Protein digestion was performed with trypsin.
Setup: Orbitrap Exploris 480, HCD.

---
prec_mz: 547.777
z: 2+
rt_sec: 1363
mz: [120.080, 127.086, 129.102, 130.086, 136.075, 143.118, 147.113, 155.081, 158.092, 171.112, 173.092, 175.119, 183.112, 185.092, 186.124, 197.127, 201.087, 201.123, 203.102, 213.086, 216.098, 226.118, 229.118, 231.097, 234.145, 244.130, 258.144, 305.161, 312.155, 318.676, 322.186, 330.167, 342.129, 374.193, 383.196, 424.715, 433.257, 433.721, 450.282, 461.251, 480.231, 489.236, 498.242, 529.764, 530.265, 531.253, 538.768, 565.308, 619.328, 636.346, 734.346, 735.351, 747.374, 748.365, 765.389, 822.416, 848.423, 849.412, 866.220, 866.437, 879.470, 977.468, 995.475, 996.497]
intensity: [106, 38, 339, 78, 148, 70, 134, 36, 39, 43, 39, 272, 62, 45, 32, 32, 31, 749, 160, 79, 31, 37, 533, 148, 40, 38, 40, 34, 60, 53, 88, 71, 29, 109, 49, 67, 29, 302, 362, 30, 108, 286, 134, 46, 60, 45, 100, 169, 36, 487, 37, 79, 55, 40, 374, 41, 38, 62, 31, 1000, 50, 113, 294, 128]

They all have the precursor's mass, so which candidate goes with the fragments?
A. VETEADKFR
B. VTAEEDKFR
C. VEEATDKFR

Answer A: VETEADKFR.

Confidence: confident
Ion assignments: 120.080: immonium F, 158.092: y1-NH3, 173.092: internal-EA-CO, 175.119: y1, 201.087: internal-EA, 201.123: a2, 203.102: internal-ET-CO, 213.086: internal-ET-H2O, 229.118: b2, 231.097: internal-ET, 244.130: internal-DK, 305.161: y2-NH3, 312.155: b3-H2O, 318.676: y5++, 322.186: y2, 330.167: b3, 374.193: y6-H2O++, 383.196: y6++, 424.715: y7-H2O++, 433.257: y3-NH3, 433.721: y7++, 450.282: y3, 489.236: y8-H2O++, 498.242: y8++, 538.768: p-H2O++, 565.308: y4, 636.346: y5, 747.374: y6-H2O, 748.365: y6-NH3, 765.389: y6, 848.423: y7-H2O, 849.412: y7-NH3, 866.437: y7, 977.468: y8-H2O, 995.475: y8